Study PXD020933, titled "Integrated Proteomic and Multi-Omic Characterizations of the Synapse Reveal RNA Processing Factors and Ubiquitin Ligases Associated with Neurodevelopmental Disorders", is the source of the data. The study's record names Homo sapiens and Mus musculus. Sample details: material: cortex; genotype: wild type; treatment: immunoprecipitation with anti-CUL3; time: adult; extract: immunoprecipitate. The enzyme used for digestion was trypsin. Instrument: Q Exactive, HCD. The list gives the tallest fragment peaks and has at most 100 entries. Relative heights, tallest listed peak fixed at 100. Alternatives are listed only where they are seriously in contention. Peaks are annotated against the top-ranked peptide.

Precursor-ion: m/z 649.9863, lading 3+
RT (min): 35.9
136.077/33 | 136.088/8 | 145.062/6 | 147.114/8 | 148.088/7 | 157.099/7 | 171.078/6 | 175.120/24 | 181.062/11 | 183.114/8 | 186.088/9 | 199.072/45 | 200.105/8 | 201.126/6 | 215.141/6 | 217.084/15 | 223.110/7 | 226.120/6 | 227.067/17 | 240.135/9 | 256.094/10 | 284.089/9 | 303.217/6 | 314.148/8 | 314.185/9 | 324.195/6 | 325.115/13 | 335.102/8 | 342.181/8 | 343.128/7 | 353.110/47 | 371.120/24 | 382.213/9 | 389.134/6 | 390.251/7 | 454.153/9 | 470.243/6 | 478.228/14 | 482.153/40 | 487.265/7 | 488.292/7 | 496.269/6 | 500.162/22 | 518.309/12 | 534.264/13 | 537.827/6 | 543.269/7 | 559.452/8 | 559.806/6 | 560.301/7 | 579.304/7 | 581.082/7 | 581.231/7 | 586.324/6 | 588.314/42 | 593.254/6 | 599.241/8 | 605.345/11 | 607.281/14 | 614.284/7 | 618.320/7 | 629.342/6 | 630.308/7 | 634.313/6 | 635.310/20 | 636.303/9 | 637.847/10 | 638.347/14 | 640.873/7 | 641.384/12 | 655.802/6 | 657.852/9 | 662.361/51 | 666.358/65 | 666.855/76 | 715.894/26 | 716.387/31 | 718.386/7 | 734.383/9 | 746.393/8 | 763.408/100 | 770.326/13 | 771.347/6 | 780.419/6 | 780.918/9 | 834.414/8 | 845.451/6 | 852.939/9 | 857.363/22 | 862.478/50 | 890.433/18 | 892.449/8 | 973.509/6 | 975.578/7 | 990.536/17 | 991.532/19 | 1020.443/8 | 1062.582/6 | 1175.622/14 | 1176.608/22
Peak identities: int. GS at 145.062, y1 at 147.114, int. VG at 157.099, int. VT-H2O at 183.114, int. GGA at 186.088, int. AQ at 200.105, int. VT at 201.126, a2 at 217.084, b2-H2O at 227.067, b3-H2O at 284.089, y2 at 303.217, int. GGAQ at 314.148, b4-H2O at 371.120, y7++ at 382.213, b4 at 389.134, y9-NH3++ at 487.265, b5-H2O at 500.162, y4 at 518.309, y11++ at 559.806, y12-H2O++ at 579.304, y12++ at 588.314, b6-H2O at 599.241, y5 at 605.345, y13-NH3++ at 629.342, y13++ at 637.847, y13++ 13C at 638.347, y14-NH3++ at 657.852, y6 at 662.361, y14++ at 666.358, y14++ 13C at 666.855, y15++ at 715.894, y7-NH3 at 746.393, y7 at 763.408, y16++ at 780.419, y16++ 13C at 780.918, y8-NH3 at 845.451, y8 at 862.478, y9-NH3 at 973.509, y9 at 990.536, y9 13C at 991.532, y12 at 1175.622
Best hit: EDGSEVGVGGAQVTGSNTRK (0.99)
Explained intensity: 52%; Backbone bonds with an ion: 14 of 19; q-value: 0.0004; Neutral mass: 1946.937 Da; Order taken from the database: E1-S4, G10-A11, N17-T18